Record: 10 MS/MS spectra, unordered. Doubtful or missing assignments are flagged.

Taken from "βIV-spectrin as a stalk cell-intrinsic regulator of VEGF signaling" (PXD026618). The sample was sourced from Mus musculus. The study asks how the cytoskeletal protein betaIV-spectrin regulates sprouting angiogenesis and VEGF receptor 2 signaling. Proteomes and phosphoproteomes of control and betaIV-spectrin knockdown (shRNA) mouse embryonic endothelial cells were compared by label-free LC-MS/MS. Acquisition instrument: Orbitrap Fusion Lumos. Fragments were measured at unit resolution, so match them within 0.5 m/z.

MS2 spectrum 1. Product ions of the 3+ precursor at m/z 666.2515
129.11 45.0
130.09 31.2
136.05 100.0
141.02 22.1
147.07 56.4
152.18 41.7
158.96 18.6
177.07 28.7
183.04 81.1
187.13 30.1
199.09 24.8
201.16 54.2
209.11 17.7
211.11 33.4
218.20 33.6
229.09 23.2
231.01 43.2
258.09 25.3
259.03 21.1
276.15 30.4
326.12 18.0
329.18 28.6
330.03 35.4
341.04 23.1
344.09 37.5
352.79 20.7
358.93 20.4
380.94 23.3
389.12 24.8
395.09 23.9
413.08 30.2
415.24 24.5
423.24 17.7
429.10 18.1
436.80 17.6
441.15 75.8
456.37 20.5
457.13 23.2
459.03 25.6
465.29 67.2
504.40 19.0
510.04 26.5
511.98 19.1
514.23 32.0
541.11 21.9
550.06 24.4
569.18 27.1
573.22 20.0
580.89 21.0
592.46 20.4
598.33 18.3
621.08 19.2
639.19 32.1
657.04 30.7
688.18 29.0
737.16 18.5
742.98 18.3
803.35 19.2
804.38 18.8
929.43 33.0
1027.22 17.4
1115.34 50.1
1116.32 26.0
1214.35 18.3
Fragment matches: 147.07 is y_1 +K, 276.15 is y_2 +E, 389.12 is y_3 +I, 504.40 is y_4 +D, 229.09 is b_2 +EV, 344.09 is b_3 +D, 459.03 is b_4 +D, 129.11 is y_1-H2O, 258.09 is y_2-H2O, 573.22 is y_5-H3PO4, 688.18 is y_6-H3PO4, 803.35 is y_7-H3PO4, 514.23 is y_9-H3PO4++, 211.11 is b_2-H2O, 326.12 is b_3-H2O, 441.15 is b_4-H2O, 201.16 is a_2
First choice: EVDDILGEGS[Phospho]DDS[Phospho]DIEK isolated at M+1 - 99%
Modifications: phosphorylation on S10 and phosphorylation on S13
Calculated monoisotopic mass: 1994.7283 Da
Organism: Mus musculus

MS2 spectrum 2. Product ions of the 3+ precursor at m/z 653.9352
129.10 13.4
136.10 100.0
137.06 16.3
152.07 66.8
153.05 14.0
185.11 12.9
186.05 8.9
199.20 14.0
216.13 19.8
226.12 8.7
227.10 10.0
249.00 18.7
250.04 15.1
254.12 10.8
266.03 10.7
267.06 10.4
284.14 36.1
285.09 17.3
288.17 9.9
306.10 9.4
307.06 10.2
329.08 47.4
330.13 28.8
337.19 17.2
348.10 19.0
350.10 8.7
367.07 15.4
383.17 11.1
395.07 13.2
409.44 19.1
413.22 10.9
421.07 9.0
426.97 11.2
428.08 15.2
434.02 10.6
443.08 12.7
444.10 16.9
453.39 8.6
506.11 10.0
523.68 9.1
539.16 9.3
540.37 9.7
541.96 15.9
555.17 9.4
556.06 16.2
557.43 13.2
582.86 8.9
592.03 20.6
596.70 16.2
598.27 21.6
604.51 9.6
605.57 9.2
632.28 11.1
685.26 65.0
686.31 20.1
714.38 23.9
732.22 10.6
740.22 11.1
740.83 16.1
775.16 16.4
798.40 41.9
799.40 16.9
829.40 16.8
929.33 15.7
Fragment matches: 284.14 is y_2 +HK, 413.22 is y_3 +E, 598.27 is y_5 +NA, 685.26 is y_6 +S, 798.40 is y_7 +L, 557.43 is y_10++ +PSM, 740.83 is y_13++ +SIS[Phospho], 216.13 is b_2 +TN, 383.17 is b_3 +S[Phospho], 129.10 is y_1-H2O, 539.16 is a_5, 686.31 is y_6 13C, 799.40 is y_7 13C
First choice: TNS[Phospho]PSIS[Phospho]PSMLSNAEHK - 85% or TNSPS[Phospho]IS[Phospho]PSMLSNAEHK - 5% or TNS[Phospho]PS[Phospho]ISPSMLSNAEHK - 5%
The fragments leave the site open.
Modifications: phosphorylation on S3 and phosphorylation on S7
Calculated monoisotopic mass: 1958.7846 Da
Organism: Mus musculus

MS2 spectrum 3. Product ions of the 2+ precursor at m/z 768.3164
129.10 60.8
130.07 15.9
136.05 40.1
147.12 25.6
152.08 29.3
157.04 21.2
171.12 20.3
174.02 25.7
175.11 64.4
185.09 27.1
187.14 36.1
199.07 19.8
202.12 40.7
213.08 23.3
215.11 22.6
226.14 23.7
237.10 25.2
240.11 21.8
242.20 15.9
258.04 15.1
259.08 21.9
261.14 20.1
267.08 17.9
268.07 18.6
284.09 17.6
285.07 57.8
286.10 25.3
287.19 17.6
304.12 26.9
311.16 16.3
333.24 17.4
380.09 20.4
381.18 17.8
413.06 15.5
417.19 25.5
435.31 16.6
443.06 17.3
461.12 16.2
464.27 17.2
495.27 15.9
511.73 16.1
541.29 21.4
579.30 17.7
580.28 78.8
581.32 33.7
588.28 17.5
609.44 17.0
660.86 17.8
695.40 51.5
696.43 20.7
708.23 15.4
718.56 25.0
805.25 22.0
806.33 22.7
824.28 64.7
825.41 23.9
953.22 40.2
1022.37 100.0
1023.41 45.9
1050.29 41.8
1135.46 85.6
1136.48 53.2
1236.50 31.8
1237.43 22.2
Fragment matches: 175.11 is y_1 +R, 304.12 is y_2 +E, 417.19 is y_3 +I, 580.28 is y_4 +Y, 695.40 is y_5 +D, 824.28 is y_6 +E, 953.22 is y_7 +E, 202.12 is b_2 +NS, 157.04 is y_1-H2O, 806.33 is y_6-H2O, 1022.37 is y_8-H3PO4, 511.73 is y_8-H3PO4++, 1135.46 is y_9-H3PO4, 1236.50 is y_10-H3PO4, 185.09 is b_2-NH3, 285.07 is b_3-H2O, 174.02 is a_2, 136.05 is imm(Y), 581.32 is y_4 13C, 696.43 is y_5 13C, 825.41 is y_6 13C, 1023.41 is y_8-H3PO4 13C, 1136.48 is y_9-H3PO4 13C, 1237.43 is y_10-H3PO4 13C
First choice: NSTLS[Phospho]EEDYIER - 80% or NST[Phospho]LSEEDYIER - 20%
The fragments leave the site open.
Organism: Mus musculus

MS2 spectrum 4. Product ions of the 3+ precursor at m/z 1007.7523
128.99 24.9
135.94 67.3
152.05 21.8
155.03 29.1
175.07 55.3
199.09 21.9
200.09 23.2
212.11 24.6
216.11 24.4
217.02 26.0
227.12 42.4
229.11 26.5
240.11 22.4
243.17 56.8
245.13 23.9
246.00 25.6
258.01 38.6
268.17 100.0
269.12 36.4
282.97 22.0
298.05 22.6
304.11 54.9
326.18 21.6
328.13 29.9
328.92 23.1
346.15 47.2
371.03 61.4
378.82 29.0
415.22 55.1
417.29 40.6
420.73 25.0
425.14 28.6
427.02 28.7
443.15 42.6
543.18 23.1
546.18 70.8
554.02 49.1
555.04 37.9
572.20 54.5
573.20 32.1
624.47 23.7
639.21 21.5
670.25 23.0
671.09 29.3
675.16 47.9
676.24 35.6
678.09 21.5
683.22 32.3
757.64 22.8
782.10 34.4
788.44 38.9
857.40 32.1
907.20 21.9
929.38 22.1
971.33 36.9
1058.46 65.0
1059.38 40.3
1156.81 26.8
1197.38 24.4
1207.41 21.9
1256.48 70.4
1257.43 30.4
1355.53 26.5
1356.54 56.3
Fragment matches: 175.07 is y_1 +R, 304.11 is y_2 +E, 417.29 is y_3 +L, 546.18 is y_4 +E, 675.16 is y_5 +E, 788.44 is y_6 +I, 415.22 is b_4, 543.18 is b_5 +Q, 857.40 is y_7-H3PO4, 971.33 is y_8-H3PO4, 1058.46 is y_9-H3PO4, 155.03 is b_2-H2O, 268.17 is b_3-H2O, 258.01 is a_3, 1059.38 is y_9-H3PO4 13C
First choice: ATLEQPETDEVEQVS[Phospho]ESNS[Phospho]IEELER - 55% or ATLEQPET[Phospho]DEVEQVSESNS[Phospho]IEELER - 30%
The fragments leave the site open.
Organism: Mus musculus

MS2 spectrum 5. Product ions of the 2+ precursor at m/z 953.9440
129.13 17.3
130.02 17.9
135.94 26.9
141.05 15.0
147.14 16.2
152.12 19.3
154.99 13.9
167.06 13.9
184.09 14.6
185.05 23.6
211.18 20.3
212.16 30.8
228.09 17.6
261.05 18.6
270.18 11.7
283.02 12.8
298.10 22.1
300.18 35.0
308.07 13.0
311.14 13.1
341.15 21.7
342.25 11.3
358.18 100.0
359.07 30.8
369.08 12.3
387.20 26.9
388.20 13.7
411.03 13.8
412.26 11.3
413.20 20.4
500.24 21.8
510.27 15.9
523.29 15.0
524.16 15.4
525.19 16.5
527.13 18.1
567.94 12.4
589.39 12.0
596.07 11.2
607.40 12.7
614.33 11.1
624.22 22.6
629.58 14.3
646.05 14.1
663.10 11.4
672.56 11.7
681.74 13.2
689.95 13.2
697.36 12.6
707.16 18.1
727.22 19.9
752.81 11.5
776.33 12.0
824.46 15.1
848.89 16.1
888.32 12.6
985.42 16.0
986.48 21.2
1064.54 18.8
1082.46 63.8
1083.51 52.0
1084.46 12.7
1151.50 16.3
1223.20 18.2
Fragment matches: 147.14 is y_1 +K, 261.05 is y_2 +N, 358.18 is y_3 +P, 888.32 is y_8, 985.42 is y_9 +P, 1082.46 is y_10 +P, 211.18 is b_2 +LP, 298.10 is b_3 +S, 413.20 is b_4 +D, 500.24 is b_5 +S, 129.13 is y_1-H2O, 130.02 is y_1-NH3, 341.15 is y_3-NH3, 1064.54 is y_10-H2O, 1151.50 is y_11-H3PO4, 727.22 is b_8-H3PO4, 824.46 is b_9-H3PO4, 270.18 is a_3, 848.89 is y_16++ or y_17-H3PO4++, 359.07 is y_3 13C, 1083.51 is y_10 13C
First choice: LPSDSSAS[Phospho]PPLSQTTPNK - 85% or LPSDSS[Phospho]ASPPLSQTTPNK - 10%
The fragments leave the site open.
Modifications: phosphorylation on S8
Calculated monoisotopic mass: 1905.8721 Da
Organism: Mus musculus

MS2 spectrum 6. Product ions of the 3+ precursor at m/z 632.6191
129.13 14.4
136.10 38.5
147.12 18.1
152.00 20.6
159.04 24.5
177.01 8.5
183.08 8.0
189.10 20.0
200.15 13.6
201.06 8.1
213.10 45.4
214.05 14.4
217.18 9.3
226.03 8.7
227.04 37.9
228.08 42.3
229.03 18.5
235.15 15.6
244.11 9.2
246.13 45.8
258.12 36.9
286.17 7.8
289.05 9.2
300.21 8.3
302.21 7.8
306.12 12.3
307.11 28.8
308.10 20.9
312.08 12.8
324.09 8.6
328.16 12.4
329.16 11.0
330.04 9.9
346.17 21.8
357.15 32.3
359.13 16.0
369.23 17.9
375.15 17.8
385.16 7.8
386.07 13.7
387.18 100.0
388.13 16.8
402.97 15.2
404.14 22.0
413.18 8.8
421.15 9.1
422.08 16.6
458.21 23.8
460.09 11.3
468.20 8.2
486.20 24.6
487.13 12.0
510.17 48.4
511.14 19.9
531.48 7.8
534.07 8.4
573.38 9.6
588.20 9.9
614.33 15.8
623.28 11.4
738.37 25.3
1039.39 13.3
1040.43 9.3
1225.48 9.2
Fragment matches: 147.12 is y_1 +K, 413.18 is y_3 +HE, 510.17 is y_4 +P, 623.28 is y_5 +L, 738.37 is y_6 +D, 235.15 is b_2 +SF, 129.13 is y_1-H2O, 258.12 is y_2-H2O, 217.18 is b_2-H2O, 346.17 is b_3-H2O, 460.09 is b_4-H2O, 588.20 is b_11-H3PO4++, 511.14 is y_4 13C
First choice: SFENISVDS[Phospho]VDLPHEK - 40% or SFENIS[Phospho]VDSVDLPHEK - 25% or S[Phospho]FENISVDSVDLPHEK - 25%
The fragments leave the site open.
Organism: Mus musculus

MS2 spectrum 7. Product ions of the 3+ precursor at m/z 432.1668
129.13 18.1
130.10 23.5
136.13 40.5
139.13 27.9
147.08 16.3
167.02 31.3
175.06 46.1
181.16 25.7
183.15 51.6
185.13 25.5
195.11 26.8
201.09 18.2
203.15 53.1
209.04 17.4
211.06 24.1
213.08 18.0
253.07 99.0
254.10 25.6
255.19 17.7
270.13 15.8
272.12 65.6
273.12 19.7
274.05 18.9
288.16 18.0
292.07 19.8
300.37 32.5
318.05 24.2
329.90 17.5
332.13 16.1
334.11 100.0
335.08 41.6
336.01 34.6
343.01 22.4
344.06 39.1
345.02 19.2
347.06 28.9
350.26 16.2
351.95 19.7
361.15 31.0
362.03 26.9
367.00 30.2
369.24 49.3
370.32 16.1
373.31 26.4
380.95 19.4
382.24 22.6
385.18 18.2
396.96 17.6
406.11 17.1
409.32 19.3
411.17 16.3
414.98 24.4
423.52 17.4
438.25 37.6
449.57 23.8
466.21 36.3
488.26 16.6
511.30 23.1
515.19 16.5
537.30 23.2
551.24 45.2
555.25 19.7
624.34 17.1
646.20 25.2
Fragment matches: 175.06 is y_1 +R, 272.12 is y_2 +P, 369.24 is y_3 +P, 253.07 is b_2 +HD, 646.20 is b_5 +T[Phospho]PD, 438.25 is y_4-H3PO4, 406.11 is a_3, 370.32 is y_3 13C
First choice: HDT[Phospho]PDLS[Phospho]PPR - 99%
Modifications: phosphorylation on T3 and phosphorylation on S7
Calculated monoisotopic mass: 1293.4792 Da
Organism: Mus musculus

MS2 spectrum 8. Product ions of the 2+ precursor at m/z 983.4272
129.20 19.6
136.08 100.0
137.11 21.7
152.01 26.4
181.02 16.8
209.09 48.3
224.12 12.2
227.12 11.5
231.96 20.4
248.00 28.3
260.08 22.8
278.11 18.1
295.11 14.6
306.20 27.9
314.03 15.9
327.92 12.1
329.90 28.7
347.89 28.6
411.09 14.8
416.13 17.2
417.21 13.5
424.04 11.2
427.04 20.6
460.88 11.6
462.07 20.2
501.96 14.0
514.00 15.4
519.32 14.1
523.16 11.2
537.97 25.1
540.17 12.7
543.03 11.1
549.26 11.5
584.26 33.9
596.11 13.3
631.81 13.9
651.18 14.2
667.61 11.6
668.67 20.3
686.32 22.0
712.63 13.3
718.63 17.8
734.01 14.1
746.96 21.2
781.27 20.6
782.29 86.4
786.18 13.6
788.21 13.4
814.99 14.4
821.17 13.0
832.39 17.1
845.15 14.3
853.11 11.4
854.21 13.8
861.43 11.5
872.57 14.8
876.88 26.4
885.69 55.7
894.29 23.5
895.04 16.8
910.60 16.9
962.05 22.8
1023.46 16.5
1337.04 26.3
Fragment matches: 416.13 is y_4, 584.26 is y_6 +PA, 782.29 is y_8 +PT, 910.60 is y_9 +K, 1023.46 is y_10 +L, 712.63 is y_14++, 209.09 is b_2 +HA, 543.03 is b_4 +S[Phospho]S[Phospho], 278.11 is b_3-H3PO4, 845.15 is b_8-H3PO4, 181.02 is a_2, 347.89 is a_3
First choice: HAS[Phospho]S[Phospho]SPESLKPTPAPGSR - 45% or HAS[Phospho]SS[Phospho]PESLKPTPAPGSR - 30% or HASS[Phospho]S[Phospho]PESLKPTPAPGSR - 10% or HAS[Phospho]SSPES[Phospho]LKPTPAPGSR - 10%
The fragments leave the site open.
Organism: Mus musculus

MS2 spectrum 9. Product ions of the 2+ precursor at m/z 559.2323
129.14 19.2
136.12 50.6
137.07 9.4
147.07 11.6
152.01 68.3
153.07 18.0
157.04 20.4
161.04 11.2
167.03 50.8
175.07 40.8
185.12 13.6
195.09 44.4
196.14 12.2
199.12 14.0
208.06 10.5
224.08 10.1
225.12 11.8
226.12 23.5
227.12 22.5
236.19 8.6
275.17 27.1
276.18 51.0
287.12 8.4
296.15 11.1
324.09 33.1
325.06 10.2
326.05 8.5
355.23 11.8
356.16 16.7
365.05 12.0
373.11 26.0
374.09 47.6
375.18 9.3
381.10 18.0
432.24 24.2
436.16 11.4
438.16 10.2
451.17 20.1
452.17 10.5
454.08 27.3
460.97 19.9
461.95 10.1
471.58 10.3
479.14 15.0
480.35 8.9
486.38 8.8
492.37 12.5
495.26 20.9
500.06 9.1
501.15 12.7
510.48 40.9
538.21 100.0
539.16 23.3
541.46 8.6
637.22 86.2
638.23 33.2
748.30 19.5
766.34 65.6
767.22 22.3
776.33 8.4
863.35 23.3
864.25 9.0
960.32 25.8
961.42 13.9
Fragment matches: 175.07 is y_1 +R, 451.17 is y_3 +FE, 538.21 is y_4 +S, 637.22 is y_5 +V, 766.34 is y_6 +E, 863.35 is y_7 +P, 432.24 is y_7++, 287.12 is y_2-NH3, 748.30 is y_6-H2O, 324.09 is a_3, 157.04 is b_2-H3PO4 or y_1-H2O, 510.48 is precursor-H3PO4++, 539.16 is y_4 13C, 638.23 is y_5 13C, 767.22 is y_6 13C, 864.25 is y_7 13C
First choice: SS[Phospho]PEVSFER - 75% or S[Phospho]SPEVSFER - 25%
The fragments leave the site open.
Organism: Mus musculus

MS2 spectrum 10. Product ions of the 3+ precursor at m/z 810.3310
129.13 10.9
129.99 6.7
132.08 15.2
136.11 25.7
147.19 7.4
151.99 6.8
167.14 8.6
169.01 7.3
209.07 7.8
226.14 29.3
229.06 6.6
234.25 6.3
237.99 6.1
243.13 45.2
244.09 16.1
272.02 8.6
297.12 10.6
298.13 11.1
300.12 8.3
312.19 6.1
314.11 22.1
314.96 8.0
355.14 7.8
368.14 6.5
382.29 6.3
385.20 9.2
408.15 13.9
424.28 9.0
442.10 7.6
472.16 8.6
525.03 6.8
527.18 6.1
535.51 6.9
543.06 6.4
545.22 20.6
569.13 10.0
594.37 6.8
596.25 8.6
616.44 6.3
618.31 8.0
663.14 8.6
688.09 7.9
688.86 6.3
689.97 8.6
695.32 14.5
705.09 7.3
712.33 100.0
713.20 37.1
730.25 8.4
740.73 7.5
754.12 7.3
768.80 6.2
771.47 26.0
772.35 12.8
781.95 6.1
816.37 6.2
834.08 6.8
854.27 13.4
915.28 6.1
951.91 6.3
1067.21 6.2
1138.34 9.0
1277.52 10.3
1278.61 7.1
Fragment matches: nothing assigned
First choice: none found